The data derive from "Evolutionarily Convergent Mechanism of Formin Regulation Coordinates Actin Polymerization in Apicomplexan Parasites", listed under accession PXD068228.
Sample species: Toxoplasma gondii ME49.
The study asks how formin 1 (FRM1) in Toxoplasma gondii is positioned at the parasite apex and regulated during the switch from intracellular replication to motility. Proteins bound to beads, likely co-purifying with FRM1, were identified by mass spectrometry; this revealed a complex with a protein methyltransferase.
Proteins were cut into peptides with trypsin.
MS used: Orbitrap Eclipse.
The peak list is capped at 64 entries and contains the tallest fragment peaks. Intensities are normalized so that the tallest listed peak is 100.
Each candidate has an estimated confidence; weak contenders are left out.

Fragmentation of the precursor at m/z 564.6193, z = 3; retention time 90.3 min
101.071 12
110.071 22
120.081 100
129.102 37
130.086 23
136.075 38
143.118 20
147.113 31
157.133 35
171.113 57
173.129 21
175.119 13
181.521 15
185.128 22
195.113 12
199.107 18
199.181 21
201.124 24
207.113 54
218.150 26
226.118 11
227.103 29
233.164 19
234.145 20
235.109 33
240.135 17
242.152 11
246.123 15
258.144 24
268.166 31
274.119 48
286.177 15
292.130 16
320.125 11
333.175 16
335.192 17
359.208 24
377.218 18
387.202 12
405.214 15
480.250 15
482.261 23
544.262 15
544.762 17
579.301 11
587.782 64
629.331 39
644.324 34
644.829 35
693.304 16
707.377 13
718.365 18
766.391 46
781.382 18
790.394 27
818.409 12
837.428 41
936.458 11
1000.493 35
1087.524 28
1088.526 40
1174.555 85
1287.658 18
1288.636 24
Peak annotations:
120.081 → imm F
1174.555 → y10+
587.782 → y10++
171.113 → b2+
207.113 → int SF-CO
274.119 → int GSF-H2O
766.391 → y6+
837.428 → y7+
629.331 → y5+
136.075 → imm Y
129.102 → y1-H2O+
1000.493 → y8+
644.829 → y11++ isotope
644.324 → y11++
235.109 → int SF
147.113 → y1+
1087.524 → y9+
201.124 → int LS
258.144 → b3+
130.086 → y1-NH3+
482.261 → y4+
110.071 → imm H
173.129 → int LS-CO
234.145 → y2+
143.118 → a2+
781.382 → y14-NH3++
1287.658 → y11+
377.218 → a4+
335.192 → y3+
544.762 → y9++ isotope
240.135 → b3-H2O+
292.130 → int GSF
405.214 → b4+
544.262 → y9++
387.202 → b4-H2O+
Best hit: LGSFLSSYAHFFTSK
Assignment confidence: confident
PTMs: none
Chemical formula: C81H114N18O22
Precursor mass error: +0.3 ppm
Backbone bonds with an ion: 13 of 14
Organism: Toxoplasma gondii
Order not shown by the fragments: L1-G2